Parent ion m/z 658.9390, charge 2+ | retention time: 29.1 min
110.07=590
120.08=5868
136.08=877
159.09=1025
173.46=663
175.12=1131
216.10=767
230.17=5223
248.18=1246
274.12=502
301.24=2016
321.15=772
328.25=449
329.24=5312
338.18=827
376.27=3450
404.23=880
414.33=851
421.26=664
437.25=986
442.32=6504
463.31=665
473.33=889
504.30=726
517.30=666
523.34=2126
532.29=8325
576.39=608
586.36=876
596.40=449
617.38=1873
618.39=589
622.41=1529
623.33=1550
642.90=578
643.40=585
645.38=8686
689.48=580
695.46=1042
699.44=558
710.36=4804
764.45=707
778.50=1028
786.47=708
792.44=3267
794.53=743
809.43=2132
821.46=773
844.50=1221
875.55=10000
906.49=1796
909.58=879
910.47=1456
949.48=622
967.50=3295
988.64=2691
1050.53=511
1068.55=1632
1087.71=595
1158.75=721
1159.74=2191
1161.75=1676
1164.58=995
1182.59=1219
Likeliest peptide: (+229.16)-VLPGVVFK(+229.16) (confidence 99%)
Molecular formula: C59[13C]8H111N11[15N]2O13
Explained intensity: 41%
Taxon: Chaetomium thermophilum
Measured neutral mass: 1315.863 Da
Residues the ladder does not order: none
Fragment ions:
875.55  y6
442.32  b2
120.08  immonium F
329.24  b1
230.17  tag ion
376.27  y1
988.64  y7
523.34  y2
301.24  a1
622.41  y3
695.46  b5
778.50  y5
414.33  a2
794.53  b6
596.40  b4
Likely co-fragmented peptide: (+229.16)-SSQLFNTGTVSWVYR, charge 3, m/z 658.68; its peaks: y1 175.12, y2 338.18, b2 404.23, y3 437.25, b3 532.29, y4 623.33, b4 645.38, y5 710.36, b5 792.44, y6 809.43, b6 906.49, y7 910.47, y8 967.50, y9 1068.55, y10 1182.59

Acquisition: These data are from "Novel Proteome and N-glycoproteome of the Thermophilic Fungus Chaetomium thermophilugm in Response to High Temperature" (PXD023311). The sample is from Thermochaetoides thermophila. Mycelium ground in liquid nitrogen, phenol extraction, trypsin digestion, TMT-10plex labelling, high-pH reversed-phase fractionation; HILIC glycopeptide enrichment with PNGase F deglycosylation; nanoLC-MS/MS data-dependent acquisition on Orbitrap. Sample conditions: strain: CGMCC 3.17990; material: mycelium; medium: CCM medium; time: 3 days growth; temperature: 30, 50 and 55 °C mixed in one TMT set; fraction: 16. The peptides come from proteins digested with trypsin. Mass spectrometer Q Exactive Plus, fragmentation HCD.